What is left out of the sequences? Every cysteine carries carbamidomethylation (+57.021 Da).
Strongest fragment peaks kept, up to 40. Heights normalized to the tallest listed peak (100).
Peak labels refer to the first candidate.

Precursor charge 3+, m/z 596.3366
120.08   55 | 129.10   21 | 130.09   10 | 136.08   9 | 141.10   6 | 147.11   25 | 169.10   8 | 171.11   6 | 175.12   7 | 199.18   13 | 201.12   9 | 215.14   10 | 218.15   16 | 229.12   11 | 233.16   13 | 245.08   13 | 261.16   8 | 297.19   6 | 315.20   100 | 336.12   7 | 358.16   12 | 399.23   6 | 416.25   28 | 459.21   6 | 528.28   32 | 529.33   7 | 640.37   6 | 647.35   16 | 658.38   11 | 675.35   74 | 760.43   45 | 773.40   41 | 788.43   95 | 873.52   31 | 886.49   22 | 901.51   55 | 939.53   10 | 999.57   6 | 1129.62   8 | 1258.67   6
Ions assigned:
147.11,y1
218.15,y2
315.20,y3
416.25,y4
529.33,y5
773.40,y7
886.49,y8
999.57,y9
399.23,b3
528.28,b4
675.35,b5
788.43,b6
901.51,b7
1129.62,b9
1258.67,b10
129.10,y1-H2O
130.09,y1-NH3
201.12,y2-NH3
297.19,y3-H2O
640.37,y6-H2O
647.35,a5
760.43,a6
873.52,a7
141.10,internal PA-CO
169.10,internal PA
215.14,internal LT
229.12,internal LD
233.16,internal FL-CO
245.08,internal DE
261.16,internal FL
358.16,internal LDE
459.21,internal DELT
120.08,immonium F
Best hit: RLEEFLLLDELTPAK (confidence 0.99)
Modified residues: none; Monoisotopic mass: 1785.9877 Da; Error: +0.2 ppm; Matched intensity: 93%; Bond coverage: 12 of 14; Observed mass: 1785.988 Da

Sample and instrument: Species listed for the study: Spodoptera frugiperda and Trichoplusia ni. Recorded for this sample: strain: Sf21; material: cells; extract: tryptic peptides, high pH reversed-phase prefractionated; method: MaxQuant Andromeda peak list, HCD FTMS. The digest was prepared with trypsin. Fragment peaks have been charge-reduced to 1+ wherever their charge could be determined.